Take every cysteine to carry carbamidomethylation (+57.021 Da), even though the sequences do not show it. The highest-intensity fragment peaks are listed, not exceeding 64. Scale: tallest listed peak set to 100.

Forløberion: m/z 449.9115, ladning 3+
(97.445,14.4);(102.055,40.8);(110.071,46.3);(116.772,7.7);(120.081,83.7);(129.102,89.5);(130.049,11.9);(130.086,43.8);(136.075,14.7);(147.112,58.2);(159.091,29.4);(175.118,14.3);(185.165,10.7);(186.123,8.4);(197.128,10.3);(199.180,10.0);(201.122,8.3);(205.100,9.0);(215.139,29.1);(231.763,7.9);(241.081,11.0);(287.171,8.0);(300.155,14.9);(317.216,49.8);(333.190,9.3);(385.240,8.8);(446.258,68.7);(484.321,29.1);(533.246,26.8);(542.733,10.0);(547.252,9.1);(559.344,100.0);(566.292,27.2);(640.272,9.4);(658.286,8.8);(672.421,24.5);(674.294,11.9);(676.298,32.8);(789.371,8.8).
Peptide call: GKTMEEILEGLK (0.99)
Formula: C58H102N14O20S
Calculated monoisotopic mass: 1346.7116 Da
Explained intensity: 56%
Bonds covered: 8 of 11
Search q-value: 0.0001
Precursor neutral mass: 1346.713 Da
Order not fixed by the main ion series: G1-K2, M4-E5, G10-L11
Matched peaks: 102.055 -> immonium E, 129.102 -> y1-H2O, 130.086 -> y1-NH3, 147.112 -> y1, 186.123 -> b2, 287.171 -> b3, 300.155 -> LEG internal, 317.216 -> y3, 446.258 -> y4, 547.252 -> b5, 559.344 -> y5, 658.286 -> b6-H2O, 672.421 -> y6, 676.298 -> b6, 789.371 -> b7

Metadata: The sample was digested using trypsin. The mass spectrometer used for acquisition was Q Exactive Plus.